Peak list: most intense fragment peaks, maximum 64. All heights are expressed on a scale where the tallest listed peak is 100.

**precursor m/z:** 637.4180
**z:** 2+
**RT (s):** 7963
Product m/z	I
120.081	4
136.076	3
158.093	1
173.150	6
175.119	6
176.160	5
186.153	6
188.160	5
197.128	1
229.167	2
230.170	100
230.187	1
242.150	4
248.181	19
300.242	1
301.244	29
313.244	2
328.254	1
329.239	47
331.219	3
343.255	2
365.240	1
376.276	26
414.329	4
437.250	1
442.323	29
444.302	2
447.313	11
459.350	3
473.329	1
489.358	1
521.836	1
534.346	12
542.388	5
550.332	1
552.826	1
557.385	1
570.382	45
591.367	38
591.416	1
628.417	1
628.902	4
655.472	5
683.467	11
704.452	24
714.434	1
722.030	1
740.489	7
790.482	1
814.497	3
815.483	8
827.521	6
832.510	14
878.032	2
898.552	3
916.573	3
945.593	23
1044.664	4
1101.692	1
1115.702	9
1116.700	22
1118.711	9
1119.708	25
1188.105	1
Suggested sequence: [TMT6plex]-VLQIGSAK[TMT6plex]
Match probability: 0.99
Modifications: a TMT 6/10/11-plex tag on the N-terminus and a TMT 6/10/11-plex tag on K8 | Calculated mass: 1272.8171 Da | Precursor mass error: +3.4 ppm | Explained intensity: 74% | Residues whose order the peaks leave open: none
Fragment matches: 230.17 -> tag ion | 329.24 -> b1 | 570.38 -> b3 | 591.37 -> y4 | 301.24 -> a1 | 442.32 -> b2 | 376.28 -> y1 | 704.45 -> y5 | 945.59 -> y7 | 832.51 -> y6 | 534.35 -> y3 | 683.47 -> b4 | 447.31 -> y2 | 815.48 -> y6-NH3 | 740.49 -> b5 | 827.52 -> b6 | 655.47 -> a4 | 542.39 -> a3 | 242.15 -> int. LQ | 414.33 -> a2 | 628.90 -> precursor-NH3++ | 898.55 -> b7 | 814.50 -> y6-H2O | 628.42 -> precursor-H2O++

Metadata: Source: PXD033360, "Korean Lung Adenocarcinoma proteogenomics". Organism(s): Homo sapiens. The sample: material: lung tissue; clinical group: never-smoker lung adenocarcinoma without EGFR or ALK alteration; extract: tryptic peptides, high-pH reversed-phase fraction, global proteome; fraction: 24. Protease used: trypsin. Fragmentation was carried out by HCD, with Q Exactive as the instrument.